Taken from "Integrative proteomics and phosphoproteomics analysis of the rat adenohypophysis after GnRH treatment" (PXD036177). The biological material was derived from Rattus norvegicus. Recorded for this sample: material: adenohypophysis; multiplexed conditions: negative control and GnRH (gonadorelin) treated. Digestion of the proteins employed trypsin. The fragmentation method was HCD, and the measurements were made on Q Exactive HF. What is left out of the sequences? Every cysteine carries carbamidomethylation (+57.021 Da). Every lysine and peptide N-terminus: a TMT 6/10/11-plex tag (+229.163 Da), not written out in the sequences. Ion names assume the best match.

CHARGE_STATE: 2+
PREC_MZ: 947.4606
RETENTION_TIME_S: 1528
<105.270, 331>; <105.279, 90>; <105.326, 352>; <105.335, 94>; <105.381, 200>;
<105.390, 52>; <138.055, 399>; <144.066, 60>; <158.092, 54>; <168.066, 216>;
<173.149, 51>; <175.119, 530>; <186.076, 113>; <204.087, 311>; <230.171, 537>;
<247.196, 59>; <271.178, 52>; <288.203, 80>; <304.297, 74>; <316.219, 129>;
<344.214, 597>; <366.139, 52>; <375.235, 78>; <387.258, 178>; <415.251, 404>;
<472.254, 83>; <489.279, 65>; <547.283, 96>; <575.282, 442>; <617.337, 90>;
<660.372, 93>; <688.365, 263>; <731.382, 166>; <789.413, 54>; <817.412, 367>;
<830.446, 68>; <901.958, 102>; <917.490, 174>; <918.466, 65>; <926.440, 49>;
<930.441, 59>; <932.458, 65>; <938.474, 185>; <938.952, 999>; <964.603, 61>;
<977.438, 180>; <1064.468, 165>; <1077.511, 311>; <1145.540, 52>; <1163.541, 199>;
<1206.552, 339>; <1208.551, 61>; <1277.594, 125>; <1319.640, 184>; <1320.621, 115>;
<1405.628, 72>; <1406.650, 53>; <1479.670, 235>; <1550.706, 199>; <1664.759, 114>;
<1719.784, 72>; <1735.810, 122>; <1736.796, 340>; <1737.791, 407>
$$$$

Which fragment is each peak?
y1-17 158.092, y1 175.119, cleaved tag 230.171, y2-17 271.178, y2 288.203, a1 316.219, b1 344.214, y3 375.235, a2 387.258, b2 415.251, y4-17 472.254, y4 489.279, a3 547.283, b3 575.282, y5 617.337, a4 660.372, b4 688.365, y6 731.382, a5 789.413, b5 817.412, y7 830.446, y8 917.490, prec-17^2 938.952, b6 977.438, b7 1064.468, y9 1077.511, b8-18 1145.540, b8 1163.541, y10 1206.552, b9 1277.594, y11 1319.640, y12 1479.670, y13 1550.706

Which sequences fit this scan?
#1 NACIECSVNQNSIR - 99%

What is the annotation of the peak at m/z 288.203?
The annotation at m/z 288.203 is y2, which stands for the last 2 residues (IR), charge 1+.

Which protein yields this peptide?
Ataxin-10 (Atxn10, Q9ER24), residues 90 to 103.